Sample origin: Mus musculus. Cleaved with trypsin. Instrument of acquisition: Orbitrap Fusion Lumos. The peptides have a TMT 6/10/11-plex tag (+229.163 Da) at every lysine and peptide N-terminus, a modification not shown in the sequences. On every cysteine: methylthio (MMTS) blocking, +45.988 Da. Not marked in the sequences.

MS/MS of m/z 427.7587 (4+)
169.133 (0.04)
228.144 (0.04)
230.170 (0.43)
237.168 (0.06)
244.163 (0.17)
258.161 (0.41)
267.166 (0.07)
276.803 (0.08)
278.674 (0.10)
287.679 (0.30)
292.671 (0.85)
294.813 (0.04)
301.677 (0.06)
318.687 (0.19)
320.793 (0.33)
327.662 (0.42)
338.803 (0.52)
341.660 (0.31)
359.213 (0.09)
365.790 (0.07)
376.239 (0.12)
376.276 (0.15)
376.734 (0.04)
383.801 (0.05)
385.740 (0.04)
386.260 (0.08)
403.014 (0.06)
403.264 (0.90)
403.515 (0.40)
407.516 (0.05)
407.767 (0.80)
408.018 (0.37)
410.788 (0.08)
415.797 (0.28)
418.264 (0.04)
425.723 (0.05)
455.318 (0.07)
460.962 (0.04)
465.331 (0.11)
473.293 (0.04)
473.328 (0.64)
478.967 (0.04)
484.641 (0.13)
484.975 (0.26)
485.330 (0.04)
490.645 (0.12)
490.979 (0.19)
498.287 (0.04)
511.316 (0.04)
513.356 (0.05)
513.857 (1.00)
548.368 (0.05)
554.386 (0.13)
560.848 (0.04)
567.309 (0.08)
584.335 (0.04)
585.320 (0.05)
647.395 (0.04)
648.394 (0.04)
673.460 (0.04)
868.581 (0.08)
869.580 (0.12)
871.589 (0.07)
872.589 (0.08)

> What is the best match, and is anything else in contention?
1. ERS[+79.9663]PVKPK [99%]

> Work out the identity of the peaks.
m/z 513.857: y5 2+
m/z 403.264: p-H3PO4 4+
m/z 292.671: b3-H3PO4 2+
m/z 473.328: y2
m/z 230.170: whole tag
m/z 258.161: b2 2+
m/z 403.515: p-H3PO4 4+ isotope
m/z 341.660: b3 2+
m/z 415.797: y3 2+
m/z 376.276: y1
m/z 554.386: internal PVK
m/z 465.331: y4 2+
m/z 359.213: b1
m/z 455.318: y2-H2O
m/z 237.168: y2 2+
m/z 548.368: y6-H3PO4 2+
m/z 498.287: b2-NH3
m/z 584.335: b3-H3PO4